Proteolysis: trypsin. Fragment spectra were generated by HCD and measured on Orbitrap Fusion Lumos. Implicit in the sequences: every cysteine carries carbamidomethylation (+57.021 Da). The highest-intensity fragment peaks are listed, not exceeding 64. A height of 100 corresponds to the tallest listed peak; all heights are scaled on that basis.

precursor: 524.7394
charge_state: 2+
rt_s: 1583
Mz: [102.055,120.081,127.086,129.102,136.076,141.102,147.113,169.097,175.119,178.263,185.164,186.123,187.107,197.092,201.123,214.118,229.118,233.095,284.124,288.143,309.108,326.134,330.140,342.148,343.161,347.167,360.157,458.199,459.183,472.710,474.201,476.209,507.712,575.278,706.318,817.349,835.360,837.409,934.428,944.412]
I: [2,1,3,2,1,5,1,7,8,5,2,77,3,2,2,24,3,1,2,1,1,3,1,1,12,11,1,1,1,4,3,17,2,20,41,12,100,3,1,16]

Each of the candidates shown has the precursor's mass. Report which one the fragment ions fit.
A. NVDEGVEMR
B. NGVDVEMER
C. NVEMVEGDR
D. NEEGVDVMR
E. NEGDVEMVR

Answer: C
The matched b and y ions number 4 for A, 2 for B, 11 for C, 2 for D and 2 for E.

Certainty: firm
Fragment annotation: imm(E) (102.055) | y_1 (175.119) | a_2 (186.123) | b_2-NH3 (197.092) | int. VE-CO (201.123) | b_2 (214.118) | int. VE (229.118) | y_5²⁺ (288.143) | b_3-NH3 (326.134) | y_3-NH3 (330.140) | int. VEM-H2O (342.148) | b_3 (343.161) | y_3 (347.167) | int. VEM (360.157) | y_4-H2O (458.199) | y_4-NH3 (459.183) | b_4 (474.201) | y_4 (476.209) | y_5 (575.278) | y_6 (706.318) | y_7-H2O (817.349) | y_7 (835.360) | y_8 (934.428)